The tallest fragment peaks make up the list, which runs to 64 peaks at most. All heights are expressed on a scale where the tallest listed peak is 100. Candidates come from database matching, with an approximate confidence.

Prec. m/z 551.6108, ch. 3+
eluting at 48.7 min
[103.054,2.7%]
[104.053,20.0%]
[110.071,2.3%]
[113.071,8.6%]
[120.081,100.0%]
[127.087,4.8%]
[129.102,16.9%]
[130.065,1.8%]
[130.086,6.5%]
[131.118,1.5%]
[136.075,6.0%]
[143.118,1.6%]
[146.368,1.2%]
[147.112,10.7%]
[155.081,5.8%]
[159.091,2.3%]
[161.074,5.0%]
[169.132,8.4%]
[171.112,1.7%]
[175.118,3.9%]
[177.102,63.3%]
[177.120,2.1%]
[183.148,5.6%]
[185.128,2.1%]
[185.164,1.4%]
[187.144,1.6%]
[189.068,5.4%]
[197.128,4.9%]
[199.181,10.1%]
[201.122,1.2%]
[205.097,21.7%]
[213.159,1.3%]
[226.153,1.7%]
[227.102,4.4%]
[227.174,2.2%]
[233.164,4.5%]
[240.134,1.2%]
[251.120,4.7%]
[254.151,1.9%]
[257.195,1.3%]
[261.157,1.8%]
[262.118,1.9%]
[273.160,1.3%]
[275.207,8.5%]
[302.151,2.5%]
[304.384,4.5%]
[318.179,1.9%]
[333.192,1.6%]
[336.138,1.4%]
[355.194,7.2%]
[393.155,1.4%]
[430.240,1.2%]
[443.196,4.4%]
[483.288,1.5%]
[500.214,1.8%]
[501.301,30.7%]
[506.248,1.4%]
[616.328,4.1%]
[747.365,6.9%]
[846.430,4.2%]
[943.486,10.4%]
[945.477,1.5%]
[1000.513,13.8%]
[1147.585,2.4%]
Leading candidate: GFLGMFGPVMDPEKK, almost certain, 99%
Calculated monoisotopic mass: 1651.8102 Da
Mass error: +0.2 ppm
Backbone bonds with an ion: 11 of 14
Residues whose order the peaks leave open: G1-F2, G4-M5, P12-E13
Fragment matches: Imm-M (104.05); Imm-F (120.08); int. GP-CO (127.09); y1-H2O (129.10); y1-NH3 (130.09); int. LG-CO (143.12); y1 (147.11); int. GP (155.08); int. GM-CO (161.07); int. PV-CO (169.13); int. LG (171.11); a2 (177.10); int. GM (189.07); int. PV (197.13); b2 (205.10); int. PE (227.10); int. FL-CO (233.16); int. GPV (254.15); y2-H2O (257.20); int. FL (261.16); y2 (275.21); int. LGM (302.15); b3 (318.18); int. GMF (336.14); int. PEK (355.19); int. GMFG (393.16); int. PVMD (443.20); y4-H2O (483.29); y4 (501.30); b5 (506.25); y5 (616.33); y6 (747.37); y7 (846.43); y8 (943.49); y9 (1000.51); y10 (1147.59)

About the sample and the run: Derived from Prorocentrum donghaiense. Metaproteomic comparison of field-collected cells of the bloom-forming marine dinoflagellate Prorocentrum donghaiense at non-bloom, mid-bloom and late-bloom stages, asking how high biomass growth is sustained under low CO2 and inorganic nutrients. The deposited runs appear to be high-pH fractions of peptide samples. Sample details: material: cells (field phytoplankton); setting: coastal sea, dinoflagellate bloom area; extract: tryptic peptides, high-pH reversed-phase fraction. The proteins had been digested by trypsin. Instrument and fragmentation method: Q Exactive HF, HCD.